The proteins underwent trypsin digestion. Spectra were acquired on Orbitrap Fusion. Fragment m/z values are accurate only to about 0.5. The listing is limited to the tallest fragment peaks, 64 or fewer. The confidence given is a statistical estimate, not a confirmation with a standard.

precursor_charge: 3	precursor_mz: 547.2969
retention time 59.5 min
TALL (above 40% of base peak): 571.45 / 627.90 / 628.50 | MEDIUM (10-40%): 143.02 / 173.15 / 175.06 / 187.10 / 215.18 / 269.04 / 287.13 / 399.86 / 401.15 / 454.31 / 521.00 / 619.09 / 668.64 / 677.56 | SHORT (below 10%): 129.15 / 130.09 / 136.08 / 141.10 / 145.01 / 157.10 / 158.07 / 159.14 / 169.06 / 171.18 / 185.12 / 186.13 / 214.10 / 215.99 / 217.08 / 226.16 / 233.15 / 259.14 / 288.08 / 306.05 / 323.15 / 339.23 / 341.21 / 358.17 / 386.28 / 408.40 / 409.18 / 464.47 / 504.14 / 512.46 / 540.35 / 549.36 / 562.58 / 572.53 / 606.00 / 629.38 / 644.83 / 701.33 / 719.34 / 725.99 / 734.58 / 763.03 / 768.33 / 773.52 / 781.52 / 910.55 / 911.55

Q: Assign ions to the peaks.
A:
175.06  y1+ +R
401.15  y3+ +PE
399.86  y6++ +LQR
464.47  y7++ +E
521.00  y8++ +L
571.45  y9++ +T
627.90  y10++ +L
677.56  y11++ +V
734.58  y12++ +N
763.03  y13++ +G
173.15  b2+ +DG
287.13  b3+ +N
386.28  b4+ +V
157.10  y1-H2O+
910.55  y7-NH3+
619.09  y10-H2O++
269.04  b3-H2O+
145.01  a2+
259.14  a3+
668.64  y11-H2O++ or b12++
911.55  y7-NH3+ isotope

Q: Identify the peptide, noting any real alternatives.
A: DGNVLTLELQRPER (high, 99%)